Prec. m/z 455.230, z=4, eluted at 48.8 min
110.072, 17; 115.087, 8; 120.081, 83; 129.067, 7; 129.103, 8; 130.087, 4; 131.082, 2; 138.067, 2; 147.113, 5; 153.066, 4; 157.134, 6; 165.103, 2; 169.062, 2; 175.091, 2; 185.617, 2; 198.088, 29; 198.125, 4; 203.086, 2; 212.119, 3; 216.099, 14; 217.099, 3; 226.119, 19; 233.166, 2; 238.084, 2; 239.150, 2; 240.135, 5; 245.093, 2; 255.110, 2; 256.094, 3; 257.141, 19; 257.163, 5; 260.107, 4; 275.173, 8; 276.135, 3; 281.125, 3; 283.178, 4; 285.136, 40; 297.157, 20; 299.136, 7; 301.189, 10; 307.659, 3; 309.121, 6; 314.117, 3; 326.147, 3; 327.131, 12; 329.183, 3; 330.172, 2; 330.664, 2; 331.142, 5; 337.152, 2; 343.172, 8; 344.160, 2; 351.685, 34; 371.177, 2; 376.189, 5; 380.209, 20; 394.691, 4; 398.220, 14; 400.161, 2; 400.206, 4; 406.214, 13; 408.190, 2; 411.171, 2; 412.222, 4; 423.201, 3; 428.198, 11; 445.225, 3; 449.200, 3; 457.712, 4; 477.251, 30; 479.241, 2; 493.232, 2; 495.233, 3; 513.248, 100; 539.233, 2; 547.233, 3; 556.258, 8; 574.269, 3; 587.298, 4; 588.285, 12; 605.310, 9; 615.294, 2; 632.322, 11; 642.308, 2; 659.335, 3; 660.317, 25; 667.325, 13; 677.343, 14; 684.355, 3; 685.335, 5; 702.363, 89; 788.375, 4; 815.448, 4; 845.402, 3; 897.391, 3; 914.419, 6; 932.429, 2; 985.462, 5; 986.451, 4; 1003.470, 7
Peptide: HFLDFQGSAIPQAMQK
P(correct): 90%
Chemical formula: C82H124N22O23S
Theoretical neutral mass: 1816.8930 Da
Neutral mass: 1816.891 Da
Order not fixed by the main ion series: H1-F2
Explained peaks: imm(H) at 110.072, imm(F) at 120.081, y1-H2O at 129.103, y1-NH3 at 130.087, y1 at 147.113, AM-CO internal at 175.091, GSA-H2O internal at 198.088, PQ-CO internal at 198.125, AM internal at 203.086, GSA internal at 216.099, GSA internal M+1 at 217.099, PQ internal at 226.119, a2 at 257.141, y2-H2O at 257.163, MQ internal at 260.107, y2 at 275.173, FQ internal at 276.135, b2 at 285.136, PQA internal at 297.157, GSAI internal at 329.183, b5 2+ at 330.664, QAM internal at 331.142, y6-NH3 2+ at 343.172, QGSA internal at 344.160, y6 2+ at 351.685, FLD internal at 376.189, b3-H2O at 380.209, b6 2+ at 394.691, b3 at 398.220, y3 at 406.214, b7 2+ at 423.201, PQAM internal at 428.198, b8-H2O 2+ at 457.712, y4 at 477.251, b9-H2O 2+ at 493.232, b4-H2O at 495.233, b4 at 513.248, PQAMQ internal at 556.258, y5-NH3 at 588.285, y5 at 605.310, a5 at 632.322, b5-H2O at 642.308, b5 at 660.317, y6-NH3 at 685.335, y6 at 702.363, b6 at 788.375, y7 at 815.448, b7 at 845.402, b8-H2O at 914.419, b8 at 932.429, b9-H2O at 985.462, b9 at 1003.470

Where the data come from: Sample source (organism): Homo sapiens. Digestion: trypsin. MS/MS fragmentation: HCD.